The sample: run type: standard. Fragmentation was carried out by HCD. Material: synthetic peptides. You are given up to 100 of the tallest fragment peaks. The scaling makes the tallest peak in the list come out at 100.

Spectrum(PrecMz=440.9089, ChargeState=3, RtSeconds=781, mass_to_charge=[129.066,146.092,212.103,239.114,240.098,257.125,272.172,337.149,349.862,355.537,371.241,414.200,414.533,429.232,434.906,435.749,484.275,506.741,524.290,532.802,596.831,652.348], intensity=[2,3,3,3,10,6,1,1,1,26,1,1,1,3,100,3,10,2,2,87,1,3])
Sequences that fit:
1) QQPPRQSQVPR (confident, 99%)
PTMs: none; Theoretical neutral mass: 1319.7058 Da; Mass error: -0.7 ppm; Matched intensity: 93%; Precursor neutral mass: 1319.705 Da
Peaks accounted for:
  239.114 b2-H2O
  240.098 b2-NH3
  257.125 b2
  272.172 y2
  337.149 b3-NH3
  355.537 y9+++
  371.241 y3
  434.906 p-H2O+++
  435.749 y7++
  484.275 y8++
  524.290 y9-NH3++
  532.802 y9++
  596.831 y10++